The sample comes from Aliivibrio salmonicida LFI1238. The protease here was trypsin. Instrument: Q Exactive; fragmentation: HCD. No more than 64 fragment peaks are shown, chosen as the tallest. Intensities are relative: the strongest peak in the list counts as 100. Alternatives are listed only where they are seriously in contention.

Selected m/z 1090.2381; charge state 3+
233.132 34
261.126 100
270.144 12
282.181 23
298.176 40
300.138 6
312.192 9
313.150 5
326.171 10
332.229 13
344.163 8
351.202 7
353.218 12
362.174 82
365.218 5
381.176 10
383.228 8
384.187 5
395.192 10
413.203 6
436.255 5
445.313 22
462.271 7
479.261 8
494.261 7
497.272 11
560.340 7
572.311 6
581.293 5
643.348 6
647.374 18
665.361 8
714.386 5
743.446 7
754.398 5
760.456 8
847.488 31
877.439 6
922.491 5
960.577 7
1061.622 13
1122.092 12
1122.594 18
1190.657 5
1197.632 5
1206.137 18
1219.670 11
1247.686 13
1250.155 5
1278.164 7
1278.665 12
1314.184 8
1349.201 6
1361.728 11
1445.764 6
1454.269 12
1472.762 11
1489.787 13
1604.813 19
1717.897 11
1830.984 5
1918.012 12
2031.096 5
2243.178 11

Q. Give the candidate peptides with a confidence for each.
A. M[Oxidation]ITPLAAGSPAPDISLLDQNGETISLSDLKGK 0.99

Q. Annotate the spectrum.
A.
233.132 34 a2
261.126 100 b2
270.144 12 unknown
282.181 23 int PLA
298.176 40 b3-64
300.138 6 unknown
312.192 9 int ITP
313.150 5 int AGSP
326.171 10 int PDI
332.229 13 y3
344.163 8 b3-18
351.202 7 unknown
353.218 12 int PLAA
362.174 82 b3
365.218 5 unknown
381.176 10 int PAPD
383.228 8 int TPLA
384.187 5 unknown
395.192 10 unknown
413.203 6 int PDIS
436.255 5 unknown
445.313 22 y4
462.271 7 unknown
479.261 8 unknown
494.261 7 int PAPDI
497.272 11 int PLAAGS
560.340 7 y5
572.311 6 b5
581.293 5 int PAPDIS
643.348 6 b6
647.374 18 y6
665.361 8 unknown
714.386 5 b7
743.446 7 unknown
754.398 5 unknown
760.456 8 y7
847.488 31 y8
877.439 6 unknown
922.491 5 unknown
960.577 7 y9
1061.622 13 y10
1122.092 12 y21(2+)
1122.594 18 y21(2+) 13C
1190.657 5 y11
1197.632 5 y23-17(2+)
1206.137 18 y23(2+)
1219.670 11 unknown
1247.686 13 y12
1250.155 5 unknown
1278.164 7 y25(2+)
1278.665 12 y25(2+) 13C
1314.184 8 unknown
1349.201 6 y27(2+)
1361.728 11 y13
1445.764 6 y29-17(2+)
1454.269 12 y29(2+)
1472.762 11 y14-17
1489.787 13 y14
1604.813 19 y15
1717.897 11 y16
1830.984 5 y17
1918.012 12 y18
2031.096 5 y19
2243.178 11 y21